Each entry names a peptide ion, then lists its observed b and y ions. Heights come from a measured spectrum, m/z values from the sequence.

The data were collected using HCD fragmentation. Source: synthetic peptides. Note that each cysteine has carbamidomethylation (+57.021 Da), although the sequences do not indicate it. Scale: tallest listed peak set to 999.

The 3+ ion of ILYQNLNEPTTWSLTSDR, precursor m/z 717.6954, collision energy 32
175.119	675	y1
227.175	556	b2
290.146	123	y2
377.178	231	y3
390.239	78	b3
432.714	33	y7(2+)
478.226	713	y4
483.238	93	y8(2+)
518.297	48	b4
582.288	207	y10(2+)
591.310	666	y5
678.342	999	y6
745.424	76	b6
864.421	608	y7
965.469	397	y8
988.510	367	b8
1019.497	14	y17(2+)
1066.516	121	y9
1163.569	230	y10
1186.610	20	b10
1287.658	49	b11

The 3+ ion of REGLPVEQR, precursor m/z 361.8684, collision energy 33
175.119	365	y1
286.151	164	b2
303.178	395	y2
314.674	66	y5(2+)
343.172	570	b3
432.220	457	y3
456.257	999	b4
531.289	386	y4
628.341	187	y5
652.378	15	b6

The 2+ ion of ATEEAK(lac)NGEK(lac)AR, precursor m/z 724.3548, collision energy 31
173.092	134	b2
175.119	999	y1
246.156	107	y2
302.135	54	b3
431.177	172	b4
446.272	139	y3
473.751	40	y7(2+)
501.722	25	b9(2+)
502.214	84	b5
509.270	70	y8(2+)
575.315	26	y4
632.336	249	y5
637.299	39	b11(2+)
702.330	160	b6
746.379	422	y6
946.495	179	y7
1002.437	41	b9
1017.532	333	y8
1146.575	105	y9
1275.618	88	y10

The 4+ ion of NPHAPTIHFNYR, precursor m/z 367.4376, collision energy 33
175.119	838	y1
338.182	251	y2
368.680	758	y5(2+)
419.216	39	y10(3+)
425.222	121	y6(2+)
452.225	374	y3
475.746	33	y7(2+)
524.272	101	y8(2+)
559.791	46	y9(2+)
599.294	999	y4
736.353	578	y5
849.437	116	y6
950.484	110	y7
1047.537	144	y8